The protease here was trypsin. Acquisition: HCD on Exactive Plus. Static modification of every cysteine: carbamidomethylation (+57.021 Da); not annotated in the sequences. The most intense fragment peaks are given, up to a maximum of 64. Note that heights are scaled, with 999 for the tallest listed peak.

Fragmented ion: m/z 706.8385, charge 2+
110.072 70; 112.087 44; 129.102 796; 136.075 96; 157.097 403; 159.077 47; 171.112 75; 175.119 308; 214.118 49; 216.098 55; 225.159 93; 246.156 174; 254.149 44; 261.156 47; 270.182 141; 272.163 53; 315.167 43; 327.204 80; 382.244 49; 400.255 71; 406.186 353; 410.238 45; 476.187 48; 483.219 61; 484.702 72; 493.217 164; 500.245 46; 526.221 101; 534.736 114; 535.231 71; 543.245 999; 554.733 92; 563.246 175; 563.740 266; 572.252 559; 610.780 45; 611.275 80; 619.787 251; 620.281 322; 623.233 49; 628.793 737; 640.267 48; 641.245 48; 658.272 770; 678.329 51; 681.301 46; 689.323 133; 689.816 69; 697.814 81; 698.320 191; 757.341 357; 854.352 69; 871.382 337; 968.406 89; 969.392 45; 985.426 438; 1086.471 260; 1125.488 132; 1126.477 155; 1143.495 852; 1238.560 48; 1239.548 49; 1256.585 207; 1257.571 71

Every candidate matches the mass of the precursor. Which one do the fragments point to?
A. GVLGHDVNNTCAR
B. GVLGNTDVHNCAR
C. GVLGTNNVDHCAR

(C)
Totals of matched b and y ions: 14 for A, 15 for B and 20 for C.

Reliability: 99%
Labelled peaks: {"110.072": "immonium H", "112.087": "immonium R-NH3", "129.102": "a2", "157.097": "b2", "159.077": "int GT", "171.112": "int LG", "175.119": "y1", "214.118": "int NV", "216.098": "int TN", "246.156": "y2", "254.149": "int LGT-H2O", "270.182": "b3", "272.163": "int LGT", "327.204": "b4", "406.186": "y3", "410.238": "b5-H2O", "484.702": "y8-NH3 2+", "493.217": "y8 2+", "526.221": "y4-NH3", "534.736": "y9-H2O 2+", "535.231": "y9-NH3 2+", "543.245": "y4", "563.246": "y10-H2O 2+", "563.740": "y10-NH3 2+", "572.252": "y10 2+", "610.780": "b12-H2O 2+", "611.275": "b12-NH3 2+", "619.787": "b12 2+", "620.281": "y11-NH3 2+", "628.793": "y11 2+", "640.267": "y5-H2O", "641.245": "y5-NH3", "658.272": "y5", "678.329": "y12 2+", "698.320": "p-NH3 2+", "757.341": "y6", "854.352": "y7-NH3", "871.382": "y7", "968.406": "y8-NH3", "985.426": "y8", "1086.471": "y9", "1125.488": "y10-H2O", "1126.477": "y10-NH3", "1143.495": "y10", "1238.560": "b12", "1239.548": "y11-NH3", "1256.585": "y11"}